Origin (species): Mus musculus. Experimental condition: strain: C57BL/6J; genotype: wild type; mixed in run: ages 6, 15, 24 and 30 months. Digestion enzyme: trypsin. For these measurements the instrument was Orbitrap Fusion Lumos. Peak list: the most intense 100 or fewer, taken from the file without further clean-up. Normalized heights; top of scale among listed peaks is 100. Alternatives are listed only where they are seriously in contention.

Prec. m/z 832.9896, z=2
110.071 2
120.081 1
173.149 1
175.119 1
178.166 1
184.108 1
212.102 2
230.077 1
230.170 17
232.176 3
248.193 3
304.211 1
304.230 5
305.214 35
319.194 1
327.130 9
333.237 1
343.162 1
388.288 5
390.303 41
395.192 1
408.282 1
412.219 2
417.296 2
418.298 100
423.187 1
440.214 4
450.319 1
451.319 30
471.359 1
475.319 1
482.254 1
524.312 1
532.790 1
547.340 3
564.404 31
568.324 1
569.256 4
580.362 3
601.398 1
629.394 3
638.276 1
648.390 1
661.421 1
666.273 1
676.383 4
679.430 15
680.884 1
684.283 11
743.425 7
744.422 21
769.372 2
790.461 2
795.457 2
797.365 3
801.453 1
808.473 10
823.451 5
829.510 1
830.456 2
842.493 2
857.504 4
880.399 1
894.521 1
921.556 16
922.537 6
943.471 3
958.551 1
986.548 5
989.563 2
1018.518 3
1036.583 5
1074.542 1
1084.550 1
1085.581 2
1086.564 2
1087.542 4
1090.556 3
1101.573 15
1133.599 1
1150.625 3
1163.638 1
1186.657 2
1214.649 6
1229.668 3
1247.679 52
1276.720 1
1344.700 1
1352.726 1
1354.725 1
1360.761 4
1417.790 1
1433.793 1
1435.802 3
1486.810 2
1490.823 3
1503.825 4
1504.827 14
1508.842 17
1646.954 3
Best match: (+304.21)-LPNDLEDLK(+304.21) [99%]
Modifications: a TMTpro tag on the N-terminus and a TMTpro tag on K9 | Elemental formula: C62[13C]14H127N13[15N]4O23 | Monoisotopic mass: 1663.9642 Da | Precursor error: +0.3 ppm | Source protein: Laminin subunit alpha-3 (Lama3, Q61789) | Species: Mus musculus | Measured neutral mass: 1663.965 Da | Order not shown by the fragments: none
Peaks accounted for: 184.11 internal-PN-CO | 212.10 internal-PN | 230.08 internal-ND | 305.21 tag ion | 327.13 internal-PND | 343.16 internal-NDL | 390.30 a1 | 418.30 b1 | 440.21 internal-PNDL | 451.32 y1 | 564.40 y2 | 569.26 internal-PNDLE | 601.40 a3 | 629.39 b3 | 661.42 y3-H2O | 679.43 y3 | 684.28 internal-PNDLED | 744.42 b4 | 790.46 y4-H2O | 808.47 y4 | 829.51 a5 | 857.50 b5 | 921.56 y5 | 958.55 a6 | 986.55 b6 | 1036.58 y6 | 1084.55 b7-NH3 | 1101.57 b7 | 1133.60 y7-NH3 | 1150.63 y7 | 1186.66 a8 | 1214.65 b8 | 1229.67 y8-H2O | 1247.68 y8